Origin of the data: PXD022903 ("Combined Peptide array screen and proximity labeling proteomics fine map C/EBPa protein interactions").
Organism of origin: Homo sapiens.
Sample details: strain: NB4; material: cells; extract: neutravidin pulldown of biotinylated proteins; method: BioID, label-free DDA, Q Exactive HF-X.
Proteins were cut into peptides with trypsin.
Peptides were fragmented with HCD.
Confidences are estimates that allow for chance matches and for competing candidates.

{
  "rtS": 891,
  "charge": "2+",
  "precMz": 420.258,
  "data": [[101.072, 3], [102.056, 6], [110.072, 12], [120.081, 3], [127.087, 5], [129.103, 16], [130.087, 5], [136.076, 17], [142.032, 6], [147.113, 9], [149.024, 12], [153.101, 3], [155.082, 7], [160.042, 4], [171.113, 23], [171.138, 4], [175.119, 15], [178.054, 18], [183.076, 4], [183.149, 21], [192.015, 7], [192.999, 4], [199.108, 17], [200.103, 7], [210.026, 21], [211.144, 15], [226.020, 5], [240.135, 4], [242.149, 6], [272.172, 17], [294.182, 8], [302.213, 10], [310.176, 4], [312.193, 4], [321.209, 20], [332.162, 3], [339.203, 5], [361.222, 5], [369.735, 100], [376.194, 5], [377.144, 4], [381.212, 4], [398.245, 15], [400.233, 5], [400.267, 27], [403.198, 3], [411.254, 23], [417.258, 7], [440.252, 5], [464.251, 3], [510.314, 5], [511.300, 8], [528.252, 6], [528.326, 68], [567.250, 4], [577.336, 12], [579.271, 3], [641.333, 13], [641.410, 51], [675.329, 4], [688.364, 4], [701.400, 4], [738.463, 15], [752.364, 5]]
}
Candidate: TPLQPRK
Probability: 0.75
Runners-up: something else 0.25
Measured neutral mass: 838.501 Da
Assigned peaks: y1 = 147.113, y3 = 400.267, y4 = 528.326, y5 = 641.410, y5 2+ = 321.209, y6 = 738.463, y6 2+ = 369.735, b2 = 199.108, b3 = 312.193, b4 = 440.252, y1-H2O = 129.103, y1-NH3 = 130.087, y4-H2O = 510.314, y4-NH3 = 511.300, y6-NH3 2+ = 361.222, b3-H2O = 294.182, a2 = 171.113, precursor-H2O 2+ = 411.254, internal-PL-CO = 183.149, internal-PL = 211.144, internal-LQ = 242.149, internal-PLQ = 339.203, imm Q = 101.072